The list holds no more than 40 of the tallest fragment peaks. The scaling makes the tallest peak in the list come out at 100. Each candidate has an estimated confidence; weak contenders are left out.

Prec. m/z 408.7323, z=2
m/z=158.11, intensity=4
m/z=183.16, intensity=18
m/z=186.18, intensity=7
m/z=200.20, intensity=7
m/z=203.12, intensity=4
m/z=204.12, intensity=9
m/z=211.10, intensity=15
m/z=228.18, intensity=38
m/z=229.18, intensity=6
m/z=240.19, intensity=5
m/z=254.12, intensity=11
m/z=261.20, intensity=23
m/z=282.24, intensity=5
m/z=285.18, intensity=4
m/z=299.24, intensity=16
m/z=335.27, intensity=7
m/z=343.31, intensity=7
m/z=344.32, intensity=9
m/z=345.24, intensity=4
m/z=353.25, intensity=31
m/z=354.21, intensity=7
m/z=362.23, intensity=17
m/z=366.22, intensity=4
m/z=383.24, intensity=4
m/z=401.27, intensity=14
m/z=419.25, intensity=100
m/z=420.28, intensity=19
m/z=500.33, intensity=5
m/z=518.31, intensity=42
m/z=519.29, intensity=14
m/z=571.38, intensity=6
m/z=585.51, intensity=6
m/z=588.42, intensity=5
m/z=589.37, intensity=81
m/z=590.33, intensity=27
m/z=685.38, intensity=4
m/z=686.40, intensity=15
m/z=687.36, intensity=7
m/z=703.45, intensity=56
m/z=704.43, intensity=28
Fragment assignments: 204.12 is y2 +GK, 261.20 is y3 +G, 362.23 is y4 +T, 419.25 is y5 +G, 518.31 is y6 +V, 589.37 is y7 +A, 703.45 is y8 +N, 228.18 is b2 +LN, 299.24 is b3 +A, 186.18 is y2-H2O, 344.32 is y4-H2O, 401.27 is y5-H2O, 500.33 is y6-H2O, 571.38 is y7-H2O, 685.38 is y8-H2O, 686.40 is y8-NH3, 211.10 is b2-NH3, 282.24 is b3-NH3, 200.20 is a2, 420.28 is y5 iso1, 519.29 is y6 iso1, 590.33 is y7 iso1, 687.36 is y8-NH3 iso1, 704.43 is y8 iso1
First choice: LNAVGTGGK (high, 99%)
PTMs: none
Chemical formula: C34H61N11O12
Calculated mass: 815.4501 Da
Precursor error: -0.1 ppm
Share of listed intensity explained: 82%
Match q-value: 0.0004
Observed mass: 815.450 Da

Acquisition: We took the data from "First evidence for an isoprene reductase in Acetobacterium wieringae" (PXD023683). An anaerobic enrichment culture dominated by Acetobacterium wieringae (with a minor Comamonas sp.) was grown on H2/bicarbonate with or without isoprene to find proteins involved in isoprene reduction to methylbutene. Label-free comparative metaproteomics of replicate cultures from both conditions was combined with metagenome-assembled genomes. Recorded for this sample: organism: enrichment culture (Acetobacterium wieringae and Comamonas sp.); material: cells; medium: H2/bicarbonate minimal medium; treatment: no isoprene; time: 10 days. Digestion of the proteins employed trypsin. Fragmentation: HCD; instrument: Orbitrap Fusion Lumos. Fragment m/z values are accurate only to about 0.5.